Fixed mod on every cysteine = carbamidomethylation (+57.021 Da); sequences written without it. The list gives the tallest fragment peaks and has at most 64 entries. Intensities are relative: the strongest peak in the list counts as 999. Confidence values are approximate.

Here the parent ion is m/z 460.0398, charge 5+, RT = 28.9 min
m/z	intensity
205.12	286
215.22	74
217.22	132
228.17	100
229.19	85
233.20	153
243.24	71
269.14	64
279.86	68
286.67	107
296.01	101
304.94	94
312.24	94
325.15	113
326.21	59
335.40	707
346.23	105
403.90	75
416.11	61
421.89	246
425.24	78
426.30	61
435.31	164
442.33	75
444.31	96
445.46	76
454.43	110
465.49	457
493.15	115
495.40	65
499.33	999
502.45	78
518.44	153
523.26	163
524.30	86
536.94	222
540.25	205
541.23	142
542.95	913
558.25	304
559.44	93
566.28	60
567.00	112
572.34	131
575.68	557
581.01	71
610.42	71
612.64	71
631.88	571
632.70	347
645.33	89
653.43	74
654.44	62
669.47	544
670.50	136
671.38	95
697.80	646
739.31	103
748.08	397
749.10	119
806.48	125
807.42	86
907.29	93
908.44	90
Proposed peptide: ESLNNLMTMLNKTHPHFIR 0.99
Molecular formula: C100H162N30O28S2
Calculated mass: 2295.1616 Da
Mass error: +0.4 ppm
Cleavages seen: 12 of 18
Protein: Myosin-4 (unc-54, P02566)
Protein's organism: Caenorhabditis elegans
Observed mass: 2295.163 Da
Residues the ladder does not order: E1-S2, L3-N4, L10-K12, F17-R19
Assigned peaks: 217.22 b2; 286.67 y4(2+); 312.24 b3-H2O; 335.40 y5(2+); 403.90 y6(2+); 421.89 y10(3+); 435.31 y3; 444.31 b4; 454.43 y7(2+); 465.49 y11(3+); 499.33 y12(3+); 540.25 b5-H2O; 542.95 y13(3+); 558.25 b5; 559.44 b5 13C; 572.34 y4; 575.68 y9(2+) or b15(3+); 653.43 b6-H2O; 669.47 y5; 670.50 y5 13C; 697.80 y11(2+); 748.08 y12(2+); 806.48 y6

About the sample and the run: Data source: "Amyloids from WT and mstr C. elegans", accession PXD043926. The biological material was derived from Caenorhabditis elegans. Conditions of this sample: strain: N2; genotype: wild type; material: whole worms; time: young adult; extract: amyloid enrichment (water-recovered, NaCl-precipitated insoluble fraction). The peptides come from proteins digested with trypsin. Spectra were recorded on Orbitrap Fusion Lumos using HCD fragmentation. Fragment m/z values are accurate only to about 0.5.